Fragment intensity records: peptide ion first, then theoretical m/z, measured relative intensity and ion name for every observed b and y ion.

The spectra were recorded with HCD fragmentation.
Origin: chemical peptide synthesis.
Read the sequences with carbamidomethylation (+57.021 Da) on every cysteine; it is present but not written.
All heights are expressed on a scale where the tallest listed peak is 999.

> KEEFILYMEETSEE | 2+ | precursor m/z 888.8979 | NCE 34
Peak: 148.060 / 711 y1
Peak: 258.145 / 288 b2
Peak: 277.103 / 269 y2
Peak: 364.135 / 346 y3
Peak: 387.187 / 250 b3
Peak: 462.247 / 58 b7++
Peak: 465.183 / 288 y4
Peak: 534.256 / 192 b4
Peak: 594.225 / 115 y5
Peak: 647.340 / 864 b5
Peak: 723.268 / 115 y6
Peak: 760.424 / 999 b6
Peak: 923.487 / 903 b7
Peak: 1054.528 / 461 b8
Peak: 1183.570 / 269 b9
Peak: 1312.613 / 154 b10

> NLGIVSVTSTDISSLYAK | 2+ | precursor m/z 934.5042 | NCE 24
Peak: 147.113 / 70 y1
Peak: 218.150 / 80 y2
Peak: 228.134 / 430 b2
Peak: 285.156 / 839 b3
Peak: 381.213 / 150 y3
Peak: 398.240 / 729 b4
Peak: 494.297 / 40 y4
Peak: 497.308 / 310 b5
Peak: 581.329 / 80 y5
Peak: 584.340 / 120 b6
Peak: 668.361 / 140 y6
Peak: 683.409 / 70 b7
Peak: 735.888 / 50 y14++
Peak: 781.445 / 70 y7
Peak: 784.456 / 60 b8
Peak: 792.430 / 20 y15++
Peak: 820.941 / 30 y16++
Peak: 877.483 / 20 y17++
Peak: 896.472 / 110 y8
Peak: 997.520 / 190 y9
Peak: 1084.552 / 420 y10
Peak: 1087.563 / 20 b11
Peak: 1185.600 / 999 y11
Peak: 1200.647 / 20 b12
Peak: 1284.668 / 330 y12
Peak: 1287.679 / 10 b13
Peak: 1371.700 / 939 y13
Peak: 1470.769 / 869 y14
Peak: 1583.853 / 50 y15
Peak: 1640.874 / 130 y16

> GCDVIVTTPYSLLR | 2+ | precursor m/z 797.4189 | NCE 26
Peak: 175.119 / 30 y1
Peak: 218.059 / 90 b2
Peak: 288.203 / 20 y2
Peak: 333.086 / 450 b3
Peak: 432.155 / 450 b4
Peak: 488.319 / 20 y4
Peak: 545.239 / 270 b5
Peak: 644.307 / 150 b6
Peak: 745.355 / 60 b7
Peak: 748.435 / 460 y6
Peak: 846.403 / 40 b8
Peak: 849.483 / 350 y7
Peak: 950.531 / 889 y8
Peak: 1049.599 / 999 y9
Peak: 1162.683 / 529 y10
Peak: 1261.751 / 50 y11
Peak: 1376.778 / 40 y12

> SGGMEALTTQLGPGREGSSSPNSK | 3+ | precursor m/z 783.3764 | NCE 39
Peak: 145.061 / 230 b2
Peak: 147.113 / 190 y1
Peak: 202.082 / 999 b3
Peak: 234.145 / 370 y2
Peak: 333.123 / 110 b4
Peak: 348.188 / 70 y3
Peak: 445.241 / 390 y4
Peak: 462.165 / 50 b5
Peak: 532.273 / 90 y5
Peak: 533.202 / 50 b6
Peak: 601.792 / 50 y12++
Peak: 619.305 / 50 y6
Peak: 630.302 / 130 y13++
Peak: 686.844 / 70 y14++
Peak: 750.874 / 40 y15++
Peak: 801.398 / 40 y16++
Peak: 851.921 / 50 y17++
Peak: 1008.503 / 40 y20++
Peak: 1202.576 / 180 y12
Peak: 1243.599 / 70 b13
Peak: 1259.597 / 370 y13
Peak: 1372.682 / 160 y14
Peak: 1500.740 / 60 y15

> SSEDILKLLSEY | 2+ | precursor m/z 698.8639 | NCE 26
Peak: 175.071 / 230 b2
Peak: 182.081 / 879 y1
Peak: 304.114 / 100 b3
Peak: 311.124 / 200 y2
Peak: 398.156 / 599 y3
Peak: 419.141 / 649 b4
Peak: 443.748 / 30 b8++
Peak: 500.290 / 40 b9++
Peak: 511.240 / 120 y4
Peak: 532.225 / 539 b5
Peak: 543.806 / 50 b10++
Peak: 608.327 / 100 b11++
Peak: 611.832 / 30 y10++
Peak: 624.324 / 120 y5
Peak: 645.309 / 380 b6
Peak: 655.348 / 10 y11++
Peak: 752.419 / 649 y6
Peak: 773.404 / 90 b7
Peak: 865.503 / 999 y7
Peak: 886.488 / 410 b8
Peak: 978.587 / 210 y8
Peak: 999.572 / 939 b9
Peak: 1086.604 / 290 b10
Peak: 1093.614 / 290 y9
Peak: 1215.647 / 300 b11
Peak: 1222.656 / 120 y10

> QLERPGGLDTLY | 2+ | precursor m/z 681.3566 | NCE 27
Peak: 182.081 / 821 y1
Peak: 242.150 / 137 b2
Peak: 295.165 / 452 y2
Peak: 371.193 / 68 b3
Peak: 396.213 / 27 y3
Peak: 426.240 / 27 b8++
Peak: 483.754 / 150 b9++
Peak: 527.294 / 192 b4
Peak: 534.278 / 739 b10++
Peak: 590.820 / 205 b11++
Peak: 681.368 / 452 b6
Peak: 738.389 / 41 b7
Peak: 835.420 / 192 y8
Peak: 851.473 / 150 b8
Peak: 966.500 / 493 b9
Peak: 991.521 / 123 y9
Peak: 1067.548 / 999 b10
Peak: 1120.563 / 260 y10
Peak: 1180.632 / 356 b11
Peak: 1233.647 / 41 y11

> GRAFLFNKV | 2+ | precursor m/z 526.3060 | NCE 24
Peak: 118.086 / 60 y1
Peak: 214.130 / 30 b2
Peak: 246.181 / 240 y2
Peak: 285.167 / 30 b3
Peak: 346.698 / 30 b6++
Peak: 360.224 / 100 y3
Peak: 432.235 / 90 b4
Peak: 467.767 / 270 b8++
Peak: 507.293 / 60 y4
Peak: 545.319 / 490 b5
Peak: 620.377 / 30 y5
Peak: 692.388 / 779 b6
Peak: 806.431 / 999 b7
Peak: 838.482 / 30 y7
Peak: 934.526 / 90 b8

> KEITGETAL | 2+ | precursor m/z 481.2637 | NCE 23
Peak: 132.102 / 799 y1
Peak: 203.139 / 360 y2
Peak: 258.145 / 10 b2
Peak: 304.187 / 90 y3
Peak: 329.674 / 10 b6++
Peak: 371.229 / 90 b3
Peak: 380.198 / 120 b7++
Peak: 415.716 / 100 b8++
Peak: 472.277 / 190 b4
Peak: 490.251 / 40 y5
Peak: 529.298 / 20 b5
Peak: 591.298 / 60 y6
Peak: 658.341 / 220 b6
Peak: 759.388 / 529 b7
Peak: 830.425 / 999 b8

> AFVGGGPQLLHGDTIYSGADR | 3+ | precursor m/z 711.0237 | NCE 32
Peak: 175.119 / 180 y1
Peak: 219.113 / 769 b2
Peak: 290.146 / 20 y2
Peak: 318.181 / 60 b3
Peak: 375.203 / 30 b4
Peak: 418.204 / 70 y4
Peak: 505.237 / 150 y5
Peak: 596.273 / 110 y11++
Peak: 652.815 / 30 y12++
Peak: 668.300 / 200 y6
Peak: 709.357 / 40 y13++
Peak: 781.384 / 40 y7
Peak: 821.913 / 170 y15++
Peak: 850.424 / 100 y16++
Peak: 878.934 / 230 y17++
Peak: 882.432 / 130 y8
Peak: 907.445 / 999 y18++
Peak: 956.979 / 460 y19++
Peak: 997.458 / 60 y9
Peak: 1054.480 / 370 y10
Peak: 1191.539 / 400 y11
Peak: 1304.623 / 190 y12
Peak: 1417.707 / 50 y13

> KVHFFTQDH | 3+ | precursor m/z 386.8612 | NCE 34
Peak: 156.077 / 999 y1
Peak: 183.118 / 20 b3++
Peak: 228.171 / 30 b2
Peak: 250.609 / 20 y4++
Peak: 271.104 / 699 y2
Peak: 324.143 / 20 y5++
Peak: 330.187 / 40 b5++
Peak: 365.230 / 260 b3
Peak: 380.711 / 20 b6++
Peak: 399.162 / 130 y3
Peak: 466.206 / 110 y7++
Peak: 500.210 / 460 y4
Peak: 512.298 / 70 b4
Peak: 515.741 / 30 y8++
Peak: 647.278 / 140 y5
Peak: 659.366 / 20 b5
Peak: 794.347 / 80 y6